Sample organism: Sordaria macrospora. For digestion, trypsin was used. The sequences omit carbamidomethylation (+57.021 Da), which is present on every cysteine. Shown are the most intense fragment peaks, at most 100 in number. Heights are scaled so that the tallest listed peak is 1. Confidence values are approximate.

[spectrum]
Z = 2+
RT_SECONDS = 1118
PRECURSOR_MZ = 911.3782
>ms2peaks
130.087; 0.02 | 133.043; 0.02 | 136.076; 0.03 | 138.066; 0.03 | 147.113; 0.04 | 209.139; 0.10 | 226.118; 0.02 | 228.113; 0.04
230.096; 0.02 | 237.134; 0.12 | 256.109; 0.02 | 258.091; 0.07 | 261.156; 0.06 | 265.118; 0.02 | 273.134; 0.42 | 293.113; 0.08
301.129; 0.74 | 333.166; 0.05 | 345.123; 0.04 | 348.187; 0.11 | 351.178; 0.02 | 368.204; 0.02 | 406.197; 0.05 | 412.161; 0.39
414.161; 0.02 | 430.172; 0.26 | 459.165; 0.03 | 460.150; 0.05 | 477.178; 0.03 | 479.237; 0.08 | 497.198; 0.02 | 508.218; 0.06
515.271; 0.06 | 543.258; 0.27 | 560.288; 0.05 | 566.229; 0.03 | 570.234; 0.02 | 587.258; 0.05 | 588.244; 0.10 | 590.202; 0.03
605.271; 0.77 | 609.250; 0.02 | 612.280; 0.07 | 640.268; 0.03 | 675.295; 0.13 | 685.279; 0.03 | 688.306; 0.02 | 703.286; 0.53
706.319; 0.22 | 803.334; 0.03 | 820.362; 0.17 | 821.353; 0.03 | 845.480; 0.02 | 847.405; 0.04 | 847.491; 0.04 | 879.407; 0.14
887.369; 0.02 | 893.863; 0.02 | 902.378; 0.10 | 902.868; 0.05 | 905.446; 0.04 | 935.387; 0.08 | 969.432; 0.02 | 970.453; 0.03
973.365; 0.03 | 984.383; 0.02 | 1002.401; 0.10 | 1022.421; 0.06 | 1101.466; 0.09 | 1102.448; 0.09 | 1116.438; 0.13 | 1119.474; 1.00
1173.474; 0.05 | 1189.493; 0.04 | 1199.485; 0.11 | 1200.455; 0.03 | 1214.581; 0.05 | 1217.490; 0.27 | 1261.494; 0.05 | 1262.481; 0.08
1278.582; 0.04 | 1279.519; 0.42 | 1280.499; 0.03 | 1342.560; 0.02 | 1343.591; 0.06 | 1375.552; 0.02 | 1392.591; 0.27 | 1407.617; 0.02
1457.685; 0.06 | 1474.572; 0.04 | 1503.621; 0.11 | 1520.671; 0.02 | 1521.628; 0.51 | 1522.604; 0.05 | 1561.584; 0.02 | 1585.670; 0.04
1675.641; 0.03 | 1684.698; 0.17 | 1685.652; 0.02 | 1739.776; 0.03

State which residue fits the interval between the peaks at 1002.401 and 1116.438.
The spacing of 114.037 matches asparagine (N), whose residue mass is 114.043.

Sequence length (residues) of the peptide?
15 amino acid residues.

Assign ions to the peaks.
130.087 (y1-NH3), 133.043 (imm C(cam)), 136.076 (imm Y), 147.113 (y1), 230.096 (internal CP-CO), 258.091 (internal CP), 261.156 (y2), 265.118 (internal YE-CO), 273.134 (a2), 293.113 (internal YE), 301.129 (b2), 345.123 (internal CPS), 348.187 (y3), 406.197 (internal YEL), 412.161 (b3-H2O), 414.161 (internal PSN[Deamidated]N), 430.172 (b3), 459.165 (internal PCSN), 460.150 (internal CPSN[Deamidated]), 508.218 (y4), 543.258 (b4), 566.229 (internal YELC), 587.258 (y5-H2O), 588.244 (y5-NH3), 605.271 (y5), 609.250 (b10^2+), 675.295 (a5), 685.279 (b5-H2O), 688.306 (y6-H2O), 703.286 (b5), 706.319 (y6), 803.334 (y7-NH3), 820.362 (y7), 887.369 (b7), 902.378 (prec-H2O^2+), 902.868 (prec-NH3^2+), 935.387 (y8), 984.383 (b8-H2O), 1002.401 (b8), 1022.421 (y9), 1101.466 (y10-H2O), 1102.448 (y10-NH3), 1116.438 (b9), 1119.474 (y10), 1189.493 (a10), 1199.485 (b10-H2O), 1200.455 (b10-NH3), 1217.490 (b10), 1261.494 (y11-H2O), 1262.481 (y11-NH3), 1279.519 (y11), 1375.552 (y12-NH3), 1392.591 (y12), 1474.572 (b12), 1503.621 (y13-H2O), 1521.628 (y13), 1675.641 (b14), 1684.698 (y14)

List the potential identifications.
HYELCPSN[Deamidated]NTPCSNK
P(correct): 99%

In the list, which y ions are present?
y1, y2, y3, y4, y5, y6, y7, y8, y9, y10, y11, y12, y13 and y14.

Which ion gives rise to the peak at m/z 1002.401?
The peak at m/z 1002.401 is b8: the first 8 residues (HYELCPSN), charge 1+.

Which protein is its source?
Uncharacterized protein (SMACR_05495, A0A8S8ZTU5), residues 167 to 181.